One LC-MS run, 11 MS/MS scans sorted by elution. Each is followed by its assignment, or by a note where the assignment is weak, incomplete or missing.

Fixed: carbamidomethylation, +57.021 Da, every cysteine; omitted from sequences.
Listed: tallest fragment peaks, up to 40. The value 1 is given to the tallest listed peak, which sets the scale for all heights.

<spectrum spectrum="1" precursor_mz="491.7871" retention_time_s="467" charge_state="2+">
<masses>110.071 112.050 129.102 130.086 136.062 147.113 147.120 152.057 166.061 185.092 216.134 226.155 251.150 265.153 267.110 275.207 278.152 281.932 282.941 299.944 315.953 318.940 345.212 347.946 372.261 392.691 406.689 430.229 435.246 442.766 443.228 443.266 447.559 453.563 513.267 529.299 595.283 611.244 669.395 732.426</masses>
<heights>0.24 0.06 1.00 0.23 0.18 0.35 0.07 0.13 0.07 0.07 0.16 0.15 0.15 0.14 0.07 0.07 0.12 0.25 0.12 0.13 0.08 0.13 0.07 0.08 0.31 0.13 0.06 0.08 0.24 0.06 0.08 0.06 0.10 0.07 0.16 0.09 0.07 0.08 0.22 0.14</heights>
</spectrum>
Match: IHETNLKK (prob. 0.90)
Matched peaks:
immonium H: 110.071
y1-H2O: 129.102
y1-NH3: 130.086
y1: 147.113
b2: 251.150
y2: 275.207
y7^2: 435.246
b5: 595.283
y6: 732.426

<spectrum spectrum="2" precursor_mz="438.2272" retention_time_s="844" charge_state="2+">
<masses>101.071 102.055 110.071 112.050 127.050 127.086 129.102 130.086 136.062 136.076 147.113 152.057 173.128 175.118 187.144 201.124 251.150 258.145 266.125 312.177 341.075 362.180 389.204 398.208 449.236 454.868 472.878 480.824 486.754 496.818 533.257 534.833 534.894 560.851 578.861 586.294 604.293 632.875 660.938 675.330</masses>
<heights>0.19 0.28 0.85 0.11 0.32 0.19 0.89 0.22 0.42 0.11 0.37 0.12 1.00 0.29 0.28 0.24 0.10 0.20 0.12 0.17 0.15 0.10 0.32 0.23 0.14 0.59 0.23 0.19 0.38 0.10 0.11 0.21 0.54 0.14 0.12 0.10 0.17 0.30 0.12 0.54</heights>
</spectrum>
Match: no peptide assigned

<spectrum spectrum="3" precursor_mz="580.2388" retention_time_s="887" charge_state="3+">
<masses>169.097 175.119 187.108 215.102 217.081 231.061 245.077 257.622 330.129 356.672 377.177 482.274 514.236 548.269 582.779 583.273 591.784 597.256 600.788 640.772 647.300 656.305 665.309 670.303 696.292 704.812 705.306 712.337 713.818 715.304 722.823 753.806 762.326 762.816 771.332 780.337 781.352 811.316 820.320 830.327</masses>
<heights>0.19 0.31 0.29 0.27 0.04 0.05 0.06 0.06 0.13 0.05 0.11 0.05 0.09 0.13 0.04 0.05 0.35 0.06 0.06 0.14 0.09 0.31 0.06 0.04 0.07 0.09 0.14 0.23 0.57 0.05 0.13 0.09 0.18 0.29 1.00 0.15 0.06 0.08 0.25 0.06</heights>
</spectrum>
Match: VDDESSARS[Phospho]PTHSDR (prob. 0.90); VDDESS[Phospho]ARSPTHSDR (prob. 0.05)
The doubt is over which residue is modified.
Matched peaks (top candidate):
y1: 175.119
a2: 187.108
b2: 215.102
internal ES: 217.081
internal DD: 231.061
internal DE: 245.077
y4^2: 257.622
b3: 330.129
y6^2: 356.672
y3: 377.177
y4: 514.236
y10-H3PO4^2: 548.269
y11-H3PO4^2: 591.784
y10^2: 597.256
y11^2: 640.772
y12-H3PO4^2: 656.305
y12-H2O^2: 696.292
y6: 712.337
y13-H3PO4^2: 713.818
y13-H2O^2: 753.806
y14-H3PO4^2: 771.332
y7-H3PO4: 781.352
y14-H2O^2: 811.316
y14^2: 820.320

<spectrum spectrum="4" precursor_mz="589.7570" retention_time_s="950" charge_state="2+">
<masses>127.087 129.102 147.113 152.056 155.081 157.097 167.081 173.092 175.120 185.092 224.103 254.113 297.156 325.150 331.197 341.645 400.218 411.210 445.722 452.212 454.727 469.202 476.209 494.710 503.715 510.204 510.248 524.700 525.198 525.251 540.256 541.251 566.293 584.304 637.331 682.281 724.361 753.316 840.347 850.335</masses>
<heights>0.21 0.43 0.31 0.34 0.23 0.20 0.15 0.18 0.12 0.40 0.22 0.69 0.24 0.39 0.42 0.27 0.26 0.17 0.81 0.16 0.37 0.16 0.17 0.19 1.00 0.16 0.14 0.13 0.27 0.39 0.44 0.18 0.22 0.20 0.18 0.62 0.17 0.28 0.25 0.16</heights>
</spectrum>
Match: GPSPSAPSS[Phospho]PSK (prob. 0.95)
Matched peaks:
a2: 127.087
y1-H2O: 129.102
y1: 147.113
b2: 155.081
b3-H2O: 224.103
y3: 331.197
y6^2: 341.645
y4-H3PO4: 400.218
y9^2: 469.202
y10-H2O^2: 503.715
y6-H3PO4: 584.304
y6: 682.281
y7: 753.316
y8: 840.347

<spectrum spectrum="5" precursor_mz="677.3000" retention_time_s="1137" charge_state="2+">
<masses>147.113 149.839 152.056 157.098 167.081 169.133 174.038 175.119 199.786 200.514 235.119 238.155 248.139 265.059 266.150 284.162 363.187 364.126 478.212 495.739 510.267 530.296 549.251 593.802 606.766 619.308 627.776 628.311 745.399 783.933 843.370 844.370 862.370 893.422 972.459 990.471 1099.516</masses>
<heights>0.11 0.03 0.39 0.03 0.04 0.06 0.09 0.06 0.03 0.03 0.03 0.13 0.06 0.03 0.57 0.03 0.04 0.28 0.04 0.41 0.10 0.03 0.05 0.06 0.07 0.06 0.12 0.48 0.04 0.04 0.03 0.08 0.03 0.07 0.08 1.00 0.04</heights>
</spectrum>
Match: S[Phospho]PVPSEKADSEK (prob. 0.98)
Matched peaks:
y1: 147.113
b2-H3PO4: 167.081
b2: 265.059
b3-H3PO4: 266.150
internal VPS: 284.162
y3: 363.187
b3: 364.126
y4: 478.212
y9^2: 495.739
y5: 549.251
y11^2: 593.802
precursor-H3PO4^2: 628.311
y8: 893.422
y9-H2O: 972.459
y9: 990.471

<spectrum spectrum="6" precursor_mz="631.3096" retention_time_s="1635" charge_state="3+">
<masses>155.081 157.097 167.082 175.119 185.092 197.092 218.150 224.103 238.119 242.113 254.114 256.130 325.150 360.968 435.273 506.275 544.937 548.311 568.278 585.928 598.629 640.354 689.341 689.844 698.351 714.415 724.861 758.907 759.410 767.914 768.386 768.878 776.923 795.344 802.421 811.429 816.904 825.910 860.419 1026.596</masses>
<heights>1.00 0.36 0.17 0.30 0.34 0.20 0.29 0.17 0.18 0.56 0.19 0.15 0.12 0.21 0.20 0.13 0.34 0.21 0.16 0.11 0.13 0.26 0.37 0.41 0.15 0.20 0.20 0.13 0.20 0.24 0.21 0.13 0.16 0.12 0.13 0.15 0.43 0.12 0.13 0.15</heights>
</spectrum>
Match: GPSPSAPSSPSKTT[Phospho]AAGIAK (prob. 0.45); GPSPSAPSSPSKT[Phospho]TAAGIAK (prob. 0.25); GPSPSAPSS[Phospho]PSKTTAAGIAK (prob. 0.10); GPSPSAPSSPS[Phospho]KTTAAGIAK (prob. 0.05); anything else (prob. 0.15)
The doubt is over which residue is modified.
Matched peaks (top candidate):
b2: 155.081
internal PS-CO: 157.097
internal PS-H2O: 167.082
internal PS: 185.092
y2: 218.150
b3-H2O: 224.103
internal PSA-H2O: 238.119
b3: 242.113
internal PSA: 256.130
y14-H2O^2: 689.341
y14-H2O^2+i: 689.844
y14^2: 698.351
y8-H3PO4: 714.415
y15-H2O^2: 724.861
y17-H3PO4^2: 776.923
y17-H2O^2: 816.904
y17^2: 825.910
y18-H2O^2: 860.419
y11-H3PO4: 1026.596

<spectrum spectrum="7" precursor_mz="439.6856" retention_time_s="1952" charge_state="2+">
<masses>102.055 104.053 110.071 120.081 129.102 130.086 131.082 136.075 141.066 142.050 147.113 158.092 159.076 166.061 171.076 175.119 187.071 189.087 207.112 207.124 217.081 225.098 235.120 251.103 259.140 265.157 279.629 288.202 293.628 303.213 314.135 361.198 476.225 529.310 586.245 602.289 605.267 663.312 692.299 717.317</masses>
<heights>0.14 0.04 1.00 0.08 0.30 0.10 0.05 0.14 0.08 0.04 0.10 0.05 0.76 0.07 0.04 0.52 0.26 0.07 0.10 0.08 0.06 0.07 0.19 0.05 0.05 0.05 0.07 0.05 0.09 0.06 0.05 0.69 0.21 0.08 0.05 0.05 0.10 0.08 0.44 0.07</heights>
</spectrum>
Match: DASEDWR (prob. 0.85); anything else (prob. 0.15)
Matched peaks:
immonium E: 102.055
y1-NH3: 158.092
a2: 159.076
y1: 175.119
b2: 187.071
internal SE-CO: 189.087
internal SE: 217.081
y2: 361.198
y3: 476.225
y4: 605.267
y5: 692.299

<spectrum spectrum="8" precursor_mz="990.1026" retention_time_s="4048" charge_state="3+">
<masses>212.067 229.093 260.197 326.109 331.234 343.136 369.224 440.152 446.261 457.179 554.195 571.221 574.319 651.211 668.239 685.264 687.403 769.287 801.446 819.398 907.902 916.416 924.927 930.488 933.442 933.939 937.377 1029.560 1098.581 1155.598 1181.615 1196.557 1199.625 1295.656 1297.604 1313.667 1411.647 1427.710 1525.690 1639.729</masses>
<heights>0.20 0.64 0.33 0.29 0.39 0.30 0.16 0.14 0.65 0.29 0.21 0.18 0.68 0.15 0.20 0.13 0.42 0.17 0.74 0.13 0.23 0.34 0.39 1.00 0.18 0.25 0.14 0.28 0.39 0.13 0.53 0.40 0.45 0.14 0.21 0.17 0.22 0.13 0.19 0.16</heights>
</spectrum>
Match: none found

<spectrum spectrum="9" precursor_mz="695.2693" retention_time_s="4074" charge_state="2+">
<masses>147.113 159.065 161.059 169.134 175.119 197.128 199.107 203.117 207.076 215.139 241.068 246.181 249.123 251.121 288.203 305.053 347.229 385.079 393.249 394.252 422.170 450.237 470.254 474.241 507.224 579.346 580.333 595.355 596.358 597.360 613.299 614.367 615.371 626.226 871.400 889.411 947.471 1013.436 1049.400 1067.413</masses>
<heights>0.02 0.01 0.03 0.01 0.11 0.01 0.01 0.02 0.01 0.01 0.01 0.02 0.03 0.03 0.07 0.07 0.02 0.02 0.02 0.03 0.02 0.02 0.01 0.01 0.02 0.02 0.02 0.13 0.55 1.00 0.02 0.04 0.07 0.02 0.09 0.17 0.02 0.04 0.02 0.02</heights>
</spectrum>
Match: no reliable match

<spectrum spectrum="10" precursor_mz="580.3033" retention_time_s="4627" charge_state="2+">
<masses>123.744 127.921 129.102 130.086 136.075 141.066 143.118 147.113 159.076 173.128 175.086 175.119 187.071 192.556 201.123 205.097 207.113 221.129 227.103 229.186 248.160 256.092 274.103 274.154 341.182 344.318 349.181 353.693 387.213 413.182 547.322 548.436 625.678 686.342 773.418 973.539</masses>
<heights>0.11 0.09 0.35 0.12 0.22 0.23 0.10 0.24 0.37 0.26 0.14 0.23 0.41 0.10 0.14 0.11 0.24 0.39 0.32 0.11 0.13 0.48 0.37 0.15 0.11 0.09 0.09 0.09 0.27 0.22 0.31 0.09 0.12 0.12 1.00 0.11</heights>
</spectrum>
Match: GESLPEWLTK (prob. 0.95)
Matched peaks:
y1-H2O: 129.102
y1-NH3: 130.086
y1: 147.113
a2: 159.076
internal SL-CO: 173.128
b2: 187.071
internal SL: 201.123
internal PE: 227.103
y2: 248.160
b3-H2O: 256.092
b3: 274.103
y6^2: 387.213
internal PEW: 413.182
y4: 547.322
y6: 773.418
y8: 973.539

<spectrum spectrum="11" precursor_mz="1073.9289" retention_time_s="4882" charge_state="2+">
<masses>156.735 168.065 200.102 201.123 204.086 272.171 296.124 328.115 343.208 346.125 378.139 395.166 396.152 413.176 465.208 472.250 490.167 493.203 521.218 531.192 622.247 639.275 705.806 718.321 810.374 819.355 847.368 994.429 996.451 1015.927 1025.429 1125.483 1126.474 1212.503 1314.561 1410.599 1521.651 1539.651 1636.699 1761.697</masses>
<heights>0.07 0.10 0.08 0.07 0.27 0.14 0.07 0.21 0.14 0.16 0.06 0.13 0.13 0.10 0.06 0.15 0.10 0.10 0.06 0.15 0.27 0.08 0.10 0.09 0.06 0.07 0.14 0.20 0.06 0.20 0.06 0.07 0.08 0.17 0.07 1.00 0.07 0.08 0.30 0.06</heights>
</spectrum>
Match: QASGS[Phospho]PEPTSMFEMDEAPR (prob. 0.85); QAS[Phospho]GSPEPTSMFEMDEAPR (prob. 0.10)
The doubt is over which residue is modified.
Matched peaks (top candidate):
b2: 200.102
y2: 272.171
y3: 343.208
b5-H3PO4: 413.176
y4: 472.250
b7-H3PO4: 639.275
y12^2: 705.806
y6: 718.321
y7: 847.368
y8: 994.429
y9: 1125.483
y10: 1212.503
y12: 1410.599
y13-H2O: 1521.651
y13: 1539.651
y14: 1636.699

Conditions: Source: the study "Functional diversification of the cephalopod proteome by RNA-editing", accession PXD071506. Organisms in this study: Homo sapiens and Doryteuthis pealeii. Protease: trypsin. Tandem mass spectra were obtained on Orbitrap Exploris 480 by means of HCD fragmentation.